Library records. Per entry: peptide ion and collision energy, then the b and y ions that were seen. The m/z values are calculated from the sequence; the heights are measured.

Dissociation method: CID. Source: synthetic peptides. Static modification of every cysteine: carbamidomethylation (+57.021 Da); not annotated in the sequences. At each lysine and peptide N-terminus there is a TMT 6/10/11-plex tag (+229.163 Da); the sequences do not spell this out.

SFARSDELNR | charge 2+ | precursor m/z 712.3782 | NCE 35
289.1619 10 y2
317.2022 30 b1
367.1774 30 y6^2
402.2459 270 y3
445.2279 20 y7^2
447.2375 70 b6^2
464.2707 20 b2
511.7589 50 b7^2
531.2885 890 y4
535.3077 50 b3
554.2807 40 y9^2
568.3009 40 b8^2
625.3223 180 b9^2
646.3155 90 y5
691.4089 410 b4
733.3475 70 y6
778.4409 40 b5
893.4678 1000 b6
1022.5104 200 b7
1135.5945 20 b8
1249.6375 220 b9

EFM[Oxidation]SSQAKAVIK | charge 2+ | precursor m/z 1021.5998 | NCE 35
359.2128 67 b1
376.2757 1000 y1
489.3598 711 y2
506.2812 133 b2
588.4282 533 y3
608.4131 44 y7^2
651.9291 156 y8^2
653.3166 133 b3
659.4653 444 y4
692.3708 244 b8^2
695.4451 89 y9^2
727.8893 378 b9^2
777.4235 689 b10^2
827.3807 156 b5
833.9656 822 b11^2
842.4970 600 y11^2
955.4393 333 b6
1016.7232 133 y5
1026.4763 67 b7
1087.7604 333 y6
1302.8510 333 y8
1383.7343 333 b8
1389.8829 667 y9
1454.7714 400 b9
1536.9183 111 y10
1553.8398 689 b10
1666.9238 978 b11
1683.9868 178 y11

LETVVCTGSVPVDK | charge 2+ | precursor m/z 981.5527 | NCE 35
343.2543 60 b1
376.2757 410 y1
472.2969 180 b2
491.3027 90 y2
573.3445 190 b3
590.3711 10 y3
672.4130 320 b4
687.4238 1000 y4
771.4814 340 b5
786.4922 90 y5
873.5243 70 y6
930.5458 190 y7
931.5120 190 b6
1031.5934 140 y8
1032.5597 130 b7
1089.5812 80 b8
1176.6132 200 b9
1191.6241 280 y9
1275.6816 270 b10
1290.6925 270 y10
1389.7609 70 y11
1471.8027 50 b12
1490.8086 120 y12
1586.8297 250 b13
1619.8512 60 y13

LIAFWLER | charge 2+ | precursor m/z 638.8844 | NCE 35
304.1616 26 y2
343.2543 846 b1
375.7003 333 y5^2
417.2456 128 y3
456.3383 641 b2
527.3754 564 b3
603.3250 359 y4
674.4438 897 b4
750.3933 282 y5
821.4304 744 y6
860.5232 846 b5
934.5145 1000 y7
973.6072 461 b6
1102.6498 692 b7

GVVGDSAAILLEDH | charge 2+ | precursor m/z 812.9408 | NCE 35
271.1037 120 y2
287.1917 30 b1
386.2601 100 b2
400.1463 110 y3
484.7560 10 y9^2
485.3285 110 b3
513.2303 220 y4
542.3500 30 b4
626.3144 360 y5
657.3769 540 b5
739.3985 110 y6
744.4089 110 b6
815.4460 80 b7
881.4727 20 y8
886.4832 840 b8
968.5048 280 y9
999.5672 1000 b9
1083.5317 20 y10
1112.6512 700 b10
1140.5531 110 y11
1225.7354 480 b11
1239.6216 80 y12
1338.6899 20 y13
1354.7780 430 b12
1469.8049 850 b13

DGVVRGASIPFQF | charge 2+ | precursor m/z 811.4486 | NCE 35
294.1448 30 y2
345.1971 90 b1
402.2186 20 b2
441.2133 10 y3
442.7612 10 b7^2
486.2772 60 b8^2
501.2870 40 b3
538.2660 210 y4
542.8193 110 b9^2
591.3456 100 b10^2
600.3555 30 b4
651.3501 100 y5
664.8798 220 b11^2
728.9091 1000 b12^2
738.3821 80 y6
756.4565 50 b5
884.5151 30 b7
971.5472 80 b8
1022.5418 30 y9
1084.6312 570 b9
1121.6102 40 y10
1277.7001 140 y12
1328.7524 90 b11